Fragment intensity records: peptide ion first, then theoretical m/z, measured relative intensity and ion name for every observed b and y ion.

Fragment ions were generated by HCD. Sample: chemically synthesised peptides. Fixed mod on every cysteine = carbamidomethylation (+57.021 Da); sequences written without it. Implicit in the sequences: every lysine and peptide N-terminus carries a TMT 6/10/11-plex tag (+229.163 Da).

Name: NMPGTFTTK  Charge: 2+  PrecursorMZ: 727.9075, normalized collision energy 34
344.2131|100 b1
376.2757|27 y1
475.2536|84 b2
477.3234|19 y2
490.7843|4 y7^2
556.3046|4 y8^2
572.3064|3 b3
578.3711|20 y3
629.3278|4 b4
725.4395|12 y4
730.3755|9 b5
826.4872|5 y5
877.4440|5 b6
883.5087|7 y6
978.4916|4 b7
980.5614|59 y7
1079.5393|2 b8
1111.6019|8 y8

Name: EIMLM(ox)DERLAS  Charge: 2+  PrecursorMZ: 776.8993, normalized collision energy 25
359.2128|14 b1
446.2722|10 y4
472.2969|10 b2
575.3148|100 y5
603.3373|5 b3
632.3174|14 b8^2
688.8594|10 b9^2
716.4214|10 b4
724.3779|29 b10^2
978.4838|48 b6

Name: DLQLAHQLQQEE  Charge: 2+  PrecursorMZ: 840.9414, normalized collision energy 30
148.0604|4 y1
277.1030|3 y2
345.1971|11 b1
405.1616|7 y3
454.2636|33 b6^2
458.2812|6 b2
518.2928|100 b7^2
533.2202|5 y4
574.8349|46 b8^2
586.3398|21 b3
638.8642|54 b9^2
646.3043|2 y5
699.4238|28 b4
702.8935|37 b10^2
767.4148|35 b11^2
770.4610|63 b5
774.3629|2 y6
907.5199|32 b6
911.4218|9 y7
982.4589|3 y8
1035.5785|22 b7
1148.6625|11 b8
1276.7211|6 b9
1336.6855|2 y11

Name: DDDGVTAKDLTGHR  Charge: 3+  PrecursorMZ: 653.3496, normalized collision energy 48
175.1190|100 y1
312.1779|7 y2
345.1971|19 b1
369.1993|6 y3
460.2241|20 b2
470.2470|4 y4
575.2510|32 b3
583.3311|24 y5
614.3540|4 y9^2
632.2725|23 b4
688.3589|9 b9^2
698.3580|4 y6
731.3409|9 b5
832.3886|4 b6
903.4257|3 b7

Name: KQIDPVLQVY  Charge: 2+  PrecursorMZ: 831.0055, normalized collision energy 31
182.0812|6 y1
281.1496|4 y2
409.2082|2 y3
520.8289|13 b5^2
570.3631|54 b6^2
587.4281|3 b1
626.9051|58 b7^2
690.9344|100 b8^2
715.4867|3 b2
740.4686|22 b9^2
828.5707|3 b3
943.5977|23 b4
1139.7189|10 b6
1252.8030|10 b7
1380.8615|3 b8

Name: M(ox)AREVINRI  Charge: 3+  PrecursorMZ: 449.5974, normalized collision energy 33
402.2459|25 y3
450.2747|100 y7^2
485.7932|33 y8^2
515.3300|25 y4
614.3984|8 y5
743.4410|8 y6

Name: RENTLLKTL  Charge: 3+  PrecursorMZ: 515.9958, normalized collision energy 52
132.1019|22 y1
193.6393|45 b1^2
233.1496|23 y2
258.1606|30 b2^2
315.1821|40 b3^2
365.7059|61 b4^2
386.2713|100 b1
422.2479|35 b5^2
459.3153|8 y6^2
478.7899|9 b6^2
515.3139|22 b2
590.4075|48 y3
629.3568|16 b3
730.4045|24 b4
843.4886|18 b5
956.5726|14 b6

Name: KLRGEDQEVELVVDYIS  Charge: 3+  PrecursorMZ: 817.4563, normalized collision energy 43
219.1339|4 y2
428.8103|3 b3^2
521.8423|4 b5^2
579.3558|45 b6^2
587.4281|2 b1
643.3851|8 b7^2
707.9064|51 b8^2
757.4406|21 b9^2
821.9619|100 b10^2
878.5039|20 b11^2
928.0381|6 b12^2
1035.0858|6 b14^2
1157.7042|3 b6
1642.9165|1 b10

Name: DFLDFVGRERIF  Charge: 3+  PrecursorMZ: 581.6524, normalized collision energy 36
166.0863|8 y1
279.1703|1 y2
345.1971|10 b1
435.2714|5 y3
438.7561|18 y7^2
492.2656|13 b2
512.2903|100 y8^2
564.3140|4 y4
590.3217|4 b8^2
605.3496|9 b3
626.3458|5 y10^2
654.8429|4 b9^2
699.8801|13 y11^2
720.3766|79 b4
777.4366|3 y6
867.4450|13 b5

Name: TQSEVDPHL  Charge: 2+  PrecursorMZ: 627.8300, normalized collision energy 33
269.1608|21 y2
331.2179|2 b1
366.2136|71 y3
459.2765|3 b2
546.3085|2 b3
562.2827|9 b8^2
675.3511|9 b4
774.4195|5 b5
889.4465|100 b6
986.4992|5 b7